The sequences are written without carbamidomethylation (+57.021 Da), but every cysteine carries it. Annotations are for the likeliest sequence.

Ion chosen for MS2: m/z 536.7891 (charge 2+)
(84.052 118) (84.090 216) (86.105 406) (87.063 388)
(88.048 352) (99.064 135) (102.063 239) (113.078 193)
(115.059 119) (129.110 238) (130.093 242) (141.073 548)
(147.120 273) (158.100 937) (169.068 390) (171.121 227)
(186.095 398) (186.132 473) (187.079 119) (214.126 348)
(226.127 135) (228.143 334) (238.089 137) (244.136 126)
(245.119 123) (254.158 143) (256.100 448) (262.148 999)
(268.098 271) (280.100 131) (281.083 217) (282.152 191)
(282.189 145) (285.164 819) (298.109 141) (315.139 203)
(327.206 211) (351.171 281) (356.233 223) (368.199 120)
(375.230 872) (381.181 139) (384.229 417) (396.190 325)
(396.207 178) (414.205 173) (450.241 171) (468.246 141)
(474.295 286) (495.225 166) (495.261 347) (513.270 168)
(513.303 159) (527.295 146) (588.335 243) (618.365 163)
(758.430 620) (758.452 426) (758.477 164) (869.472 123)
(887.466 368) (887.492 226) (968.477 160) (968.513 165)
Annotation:
mz,ion
375.230,y(3)
474.295,y(4)
588.335,y(5)
758.452,y(7)
887.492,y(8)
315.139,b(3)
244.136,y(2)-H2O
245.119,y(2)-NH3
869.472,y(8)-H2O
298.109,b(3)-NH3
Assignment: NAEGLNVLDK (highly likely, 90%)
Mods: none
Theoretical neutral mass: 1071.5560 Da
Mass error: +7.1 ppm
Backbone bonds with an ion: 5 of 9
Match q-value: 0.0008
Residues the ladder does not order: N1-A2, G4-L5, L8-K10

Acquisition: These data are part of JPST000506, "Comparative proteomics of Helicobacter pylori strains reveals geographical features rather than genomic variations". Recorded for this sample: organism: Helicobacter pylori. The protease here was trypsin.